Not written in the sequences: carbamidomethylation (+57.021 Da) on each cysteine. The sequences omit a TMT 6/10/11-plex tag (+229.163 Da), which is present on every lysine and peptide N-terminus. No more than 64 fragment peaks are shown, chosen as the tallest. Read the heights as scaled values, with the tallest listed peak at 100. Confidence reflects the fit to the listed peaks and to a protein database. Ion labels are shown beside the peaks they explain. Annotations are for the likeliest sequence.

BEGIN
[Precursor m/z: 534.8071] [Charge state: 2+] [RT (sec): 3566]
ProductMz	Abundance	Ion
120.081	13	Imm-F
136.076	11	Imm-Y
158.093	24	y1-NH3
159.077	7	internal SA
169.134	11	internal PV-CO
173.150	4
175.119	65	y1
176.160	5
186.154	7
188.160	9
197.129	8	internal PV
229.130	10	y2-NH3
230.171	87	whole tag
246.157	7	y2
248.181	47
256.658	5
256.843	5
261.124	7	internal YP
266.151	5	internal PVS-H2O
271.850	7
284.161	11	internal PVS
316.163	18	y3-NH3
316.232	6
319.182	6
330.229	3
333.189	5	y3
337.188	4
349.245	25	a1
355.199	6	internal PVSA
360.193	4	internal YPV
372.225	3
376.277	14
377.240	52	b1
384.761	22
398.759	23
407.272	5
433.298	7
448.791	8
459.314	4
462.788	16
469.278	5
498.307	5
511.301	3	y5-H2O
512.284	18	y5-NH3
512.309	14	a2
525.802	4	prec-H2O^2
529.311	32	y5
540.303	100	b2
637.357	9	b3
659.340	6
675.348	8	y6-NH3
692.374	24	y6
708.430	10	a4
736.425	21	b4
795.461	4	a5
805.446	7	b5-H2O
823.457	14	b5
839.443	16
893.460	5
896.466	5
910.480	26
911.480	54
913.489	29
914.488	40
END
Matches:
#1 FYPVSAR, probability 99%
Modified residues: only the fixed ones | Calculated mass: 1067.5967 Da | Mass error: +2.8 ppm | Cleavages seen: 6 of 6 | Neutral mass: 1067.600 Da

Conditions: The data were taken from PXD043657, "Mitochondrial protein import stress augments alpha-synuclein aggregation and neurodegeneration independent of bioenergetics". Organism: Mus musculus. Triton X-100 insoluble spinal cord fraction, EasyPep trypsin/Lys-C digestion, TMT labelling, pooled, high-pH reversed-phase fractionation into 8 fractions, 135 min nanoLC gradient, Orbitrap Fusion Lumos, MS2 at 50k resolution. Sample conditions: material: spinal cord, Triton X-100 insoluble fraction; extract: 0.5% Triton X-100 insoluble fraction. Proteins were cut into peptides with trypsin. Instrument = Orbitrap Fusion Lumos.